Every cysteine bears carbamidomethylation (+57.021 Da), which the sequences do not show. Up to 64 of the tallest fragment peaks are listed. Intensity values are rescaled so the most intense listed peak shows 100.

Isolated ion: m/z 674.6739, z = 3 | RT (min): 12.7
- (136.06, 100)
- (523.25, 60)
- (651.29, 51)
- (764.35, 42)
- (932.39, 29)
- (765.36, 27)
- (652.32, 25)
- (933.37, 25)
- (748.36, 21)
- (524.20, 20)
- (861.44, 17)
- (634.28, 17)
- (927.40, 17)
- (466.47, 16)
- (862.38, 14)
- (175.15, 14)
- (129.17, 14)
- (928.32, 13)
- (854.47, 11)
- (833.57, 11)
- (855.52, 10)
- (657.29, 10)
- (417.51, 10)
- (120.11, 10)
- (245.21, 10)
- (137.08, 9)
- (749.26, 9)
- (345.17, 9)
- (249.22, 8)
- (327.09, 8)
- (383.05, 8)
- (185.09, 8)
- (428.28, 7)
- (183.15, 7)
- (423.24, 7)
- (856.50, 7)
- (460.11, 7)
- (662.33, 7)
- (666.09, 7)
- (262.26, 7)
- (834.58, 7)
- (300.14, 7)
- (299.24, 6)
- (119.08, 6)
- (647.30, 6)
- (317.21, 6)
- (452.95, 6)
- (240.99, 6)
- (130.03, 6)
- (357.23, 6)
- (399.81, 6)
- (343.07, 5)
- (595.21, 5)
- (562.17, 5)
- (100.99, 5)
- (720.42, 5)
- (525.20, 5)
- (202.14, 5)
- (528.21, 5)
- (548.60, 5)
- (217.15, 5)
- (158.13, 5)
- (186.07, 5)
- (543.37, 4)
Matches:
- LREEGYLAYYLQGGFSR: 0.99
Modified residues: none; Calculated mass: 2021.0007 Da; Error: -0.4 ppm; Share of listed intensity explained: 56%; Bonds covered: 9 of 16; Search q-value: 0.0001
Peak annotations:
m/z 136.06: imm Y
m/z 523.25: y5
m/z 651.29: y6
m/z 764.35: y7
m/z 932.39: b8
m/z 765.36: y7 isotope
m/z 652.32: y6 isotope
m/z 748.36: b6
m/z 524.20: y5 isotope
m/z 861.44: b7
m/z 634.28: y6-NH3
m/z 927.40: y8
m/z 175.15: y1
m/z 120.11: imm F
m/z 749.26: b6 isotope
m/z 528.21: b4
m/z 158.13: y1-NH3

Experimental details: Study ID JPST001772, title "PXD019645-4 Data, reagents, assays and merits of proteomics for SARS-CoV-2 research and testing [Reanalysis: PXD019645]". Spectral libraries for DIA and PRM assays of viral proteins were also generated. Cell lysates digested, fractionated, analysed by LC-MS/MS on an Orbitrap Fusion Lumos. Digestion: trypsin. Run on Orbitrap Fusion Lumos. Expect fragment mass errors of up to 0.5 m/z.